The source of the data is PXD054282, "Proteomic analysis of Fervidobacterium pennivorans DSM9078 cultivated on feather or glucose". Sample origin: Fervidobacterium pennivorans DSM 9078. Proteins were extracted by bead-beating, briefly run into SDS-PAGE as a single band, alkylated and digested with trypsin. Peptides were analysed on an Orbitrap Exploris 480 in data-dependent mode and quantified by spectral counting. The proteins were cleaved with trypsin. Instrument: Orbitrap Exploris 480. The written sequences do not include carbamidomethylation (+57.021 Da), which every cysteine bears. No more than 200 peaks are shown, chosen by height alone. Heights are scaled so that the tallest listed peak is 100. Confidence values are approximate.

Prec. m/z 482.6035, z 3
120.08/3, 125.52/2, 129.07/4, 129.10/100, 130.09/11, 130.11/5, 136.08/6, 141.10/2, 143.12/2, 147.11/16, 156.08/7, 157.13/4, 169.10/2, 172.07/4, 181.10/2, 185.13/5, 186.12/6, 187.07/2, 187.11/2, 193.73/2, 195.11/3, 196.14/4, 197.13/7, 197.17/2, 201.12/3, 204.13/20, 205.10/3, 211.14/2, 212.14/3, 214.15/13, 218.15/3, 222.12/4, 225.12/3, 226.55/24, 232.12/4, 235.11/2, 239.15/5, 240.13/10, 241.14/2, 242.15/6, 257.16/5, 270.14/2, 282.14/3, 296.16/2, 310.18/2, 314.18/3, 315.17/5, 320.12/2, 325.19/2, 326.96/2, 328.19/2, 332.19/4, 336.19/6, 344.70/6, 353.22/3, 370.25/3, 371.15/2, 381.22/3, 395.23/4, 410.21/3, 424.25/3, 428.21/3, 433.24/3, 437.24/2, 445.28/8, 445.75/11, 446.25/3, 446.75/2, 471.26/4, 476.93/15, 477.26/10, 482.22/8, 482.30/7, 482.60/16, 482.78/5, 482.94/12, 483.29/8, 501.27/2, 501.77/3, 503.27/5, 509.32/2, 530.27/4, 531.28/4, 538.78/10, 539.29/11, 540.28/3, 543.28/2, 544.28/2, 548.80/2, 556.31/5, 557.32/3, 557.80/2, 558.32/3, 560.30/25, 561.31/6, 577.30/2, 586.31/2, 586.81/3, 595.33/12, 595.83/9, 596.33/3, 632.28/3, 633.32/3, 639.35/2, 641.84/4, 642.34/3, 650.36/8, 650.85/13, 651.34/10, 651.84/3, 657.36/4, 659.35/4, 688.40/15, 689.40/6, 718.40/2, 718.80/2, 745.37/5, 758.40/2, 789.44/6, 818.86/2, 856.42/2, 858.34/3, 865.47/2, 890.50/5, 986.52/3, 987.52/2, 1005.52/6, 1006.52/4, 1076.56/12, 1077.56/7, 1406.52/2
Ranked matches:
  KQIADTTKDLQGK | 0.99
PTMs: none
Formula: C61H108N18O22
Theoretical neutral mass: 1444.7886 Da
Precursor error: +0.1 ppm
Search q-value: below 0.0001
Protein match: S-layer protein (Ferpe_1923, H9UEM9)
Neutral mass: 1444.789 Da
Explained peaks: 129.10: y1-H2O; 560.30: y5; 204.13: y2; 147.11: y1; 482.60: precursor³⁺; 476.93: precursor-NH3³⁺; 688.40: y6; 214.15: int(QI-CO); 650.85: y12-NH3²⁺; 1076.56: y10; 482.94: precursor³⁺ 13C; 595.33: y11²⁺; 539.29: b5-NH3; 130.09: y1-NH3; 445.75: y8²⁺; 538.78: y10²⁺; 477.26: precursor-NH3³⁺ 13C; 240.13: b2-NH3; 595.83: y11²⁺ 13C; 650.36: b12²⁺; 445.28: y4; 1077.56: y10 13C; 1005.52: y9; 186.12: y2-H2O; 689.40: y6 13C; 242.15: int(QI); 561.31: y5 13C; 789.44: y7; 344.70: y6²⁺; 336.19: y6-NH3²⁺; 890.50: y8; 503.27: y9²⁺; 315.17: y3-NH3; 239.15: b2-H2O; 257.16: b2; 556.31: b5; 185.13: int(IA); 130.11: y1-H2O 13C; 659.35: y12²⁺; 157.13: int(IA-CO); 395.23: y7²⁺; 1006.52: y9 13C; 332.19: y3; 641.84: b12-NH3²⁺; 530.27: y10-NH3²⁺; 657.36: b6; 212.14: b4-H2O²⁺; 642.34: b12-NH3²⁺ 13C; 446.25: y8²⁺ 13C; 314.18: y3-H2O; 586.81: y11-NH3²⁺; 370.25: b3; 353.22: b3-NH3; 424.25: b4-NH3; 120.08: b2-H2O²⁺; 428.21: int(QIAD); 557.32: b5 13C; 596.33: y11²⁺ 13C2; 501.77: b9²⁺ 13C; 586.31: y11-H2O²⁺; 543.28: y5-NH3; 187.07: int(AD); 501.27: b9²⁺; 758.40: b7; 639.35: b6-H2O; 241.14: b2-NH3 13C; 548.80: b10-H2O²⁺; 446.75: y8²⁺ 13C2; 187.11: y2-NH3; 270.14: b5-NH3²⁺